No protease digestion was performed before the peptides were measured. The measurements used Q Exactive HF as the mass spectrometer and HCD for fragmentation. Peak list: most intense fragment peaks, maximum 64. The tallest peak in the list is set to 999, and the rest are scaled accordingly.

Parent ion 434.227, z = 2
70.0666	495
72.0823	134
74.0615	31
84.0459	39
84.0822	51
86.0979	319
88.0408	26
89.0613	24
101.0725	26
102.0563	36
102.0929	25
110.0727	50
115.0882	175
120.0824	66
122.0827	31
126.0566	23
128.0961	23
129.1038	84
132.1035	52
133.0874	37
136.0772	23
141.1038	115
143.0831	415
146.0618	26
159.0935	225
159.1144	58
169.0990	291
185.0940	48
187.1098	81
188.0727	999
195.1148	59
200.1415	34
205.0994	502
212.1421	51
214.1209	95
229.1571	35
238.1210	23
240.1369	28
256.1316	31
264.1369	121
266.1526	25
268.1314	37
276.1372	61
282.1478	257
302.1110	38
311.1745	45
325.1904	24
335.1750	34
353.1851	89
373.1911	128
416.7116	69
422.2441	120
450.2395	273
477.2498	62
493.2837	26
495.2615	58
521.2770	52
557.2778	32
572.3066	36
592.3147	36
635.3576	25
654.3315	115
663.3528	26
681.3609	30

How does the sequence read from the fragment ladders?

The uncharged mass of the precursor at m/z 434.227 (2+) is 866.439 Da.

From a start of water plus a proton (19.018), the y ions read from the C-terminal end:
y1 205.0994: +186.0816 = W
y2 276.1372: +71.0378 = A
y3 373.1911: +97.0539 = P
y5 557.2778: +184.0867 = a gap consistent with P + S
y6 654.3315: +97.0537 = P
From the final y ion to the whole peptide (MH+): 213.12 = a gap consistent with G + R, or N + V

The b ions, taken from the N-terminus, build up from a proton (1.007):
b2 143.0831: +142.0758 = possibly A + A
b3 214.1209: +71.0378 = A
b4 311.1745: +97.0536 = P
b6 495.2615: +184.0870 = a gap consistent with P + S
b7 592.3147: +97.0532 = P
b8 663.3528: +71.0381 = A
Remaining mass between the last b ion and MH+ - H2O: 186.08 = W

These singly charged ions give only part of the sequence: [142.0758]AP[184.0870]PAW.

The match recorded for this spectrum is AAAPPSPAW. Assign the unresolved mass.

Gap 142.0758 -> AA (142.074)
Gap 184.0870 -> PS (184.085)
Whole peptide: calculated 866.429 Da, measured 866.439.

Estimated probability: 0.99
Explained peaks:
70.0666: imm. P
115.0882: a2
143.0831: b2
159.0935: imm. W
205.0994: y1
214.1209: b3
238.1210: int. SPA-H2O
240.1369: int. AAP
256.1316: int. SPA
264.1369: int. PPS-H2O
266.1526: int. APP
276.1372: y2
282.1478: int. PPS
311.1745: b4
353.1851: int. APPS
373.1911: y3
450.2395: int. PPSPA
477.2498: b6-H2O
495.2615: b6
557.2778: y5
592.3147: b7
635.3576: a8
654.3315: y6
663.3528: b8